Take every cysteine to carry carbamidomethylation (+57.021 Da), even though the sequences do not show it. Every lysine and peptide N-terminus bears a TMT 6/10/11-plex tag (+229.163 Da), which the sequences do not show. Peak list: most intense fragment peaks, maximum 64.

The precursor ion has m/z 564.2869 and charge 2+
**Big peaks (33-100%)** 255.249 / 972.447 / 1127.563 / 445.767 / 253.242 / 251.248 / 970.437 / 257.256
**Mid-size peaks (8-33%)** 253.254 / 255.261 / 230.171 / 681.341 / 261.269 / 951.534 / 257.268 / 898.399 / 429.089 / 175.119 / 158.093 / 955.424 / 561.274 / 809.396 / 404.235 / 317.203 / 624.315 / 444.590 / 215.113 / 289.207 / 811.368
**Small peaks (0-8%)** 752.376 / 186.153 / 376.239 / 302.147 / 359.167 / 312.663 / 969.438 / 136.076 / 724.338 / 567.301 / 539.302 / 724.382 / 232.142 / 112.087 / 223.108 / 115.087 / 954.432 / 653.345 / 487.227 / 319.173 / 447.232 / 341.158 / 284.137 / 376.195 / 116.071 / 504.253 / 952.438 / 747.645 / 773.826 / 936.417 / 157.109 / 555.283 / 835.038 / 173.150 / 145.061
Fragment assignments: immonium R-NH3 = 112.087, immonium Y = 136.076, y1-H2O = 157.109, y1-NH3 = 158.093, y1 = 175.119, y2-NH3 = 215.113, cleaved tag = 230.171, y2 = 232.142, a1 = 289.207, y3-NH3 = 302.147, b1 = 317.203, y3 = 319.173, y4-NH3 = 359.167, y4 = 376.195, a2 = 376.239, b2 = 404.235, y5 = 447.232, y6-NH3 = 487.227, y6 = 504.253, a3 = 539.302, parent-H2O++ = 555.283, y7 = 561.274, b3 = 567.301, b4 = 624.315, a5 = 653.345, b5 = 681.341, y8 = 724.338, a6 = 724.382, b6 = 752.376, b7 = 809.396, y9 = 811.368, parent = 1127.563
Sequences that fit:
#1 SSYGGAGSGR | 99%
Mods: only the fixed ones
Elemental formula: C43[13C]4H75N14[15N]O17
Calculated monoisotopic mass: 1126.5570 Da
Mass error: +2.0 ppm
Explained intensity: 36%
Bond coverage: 9 of 9
Taxon: Cyprinodon variegatus

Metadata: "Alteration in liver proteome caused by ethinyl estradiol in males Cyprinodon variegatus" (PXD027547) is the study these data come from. The origin of the sample is Cyprinodon variegatus. The sample: run type: fraction series; material: liver; sex: male; TMT mix: 5 ethinyl estradiol 100 ng/L pools and 5 solvent control (DMSO) pools; time: 7 days exposure. Peptides were generated by digestion with trypsin. MS/MS acquired on LTQ Orbitrap Elite.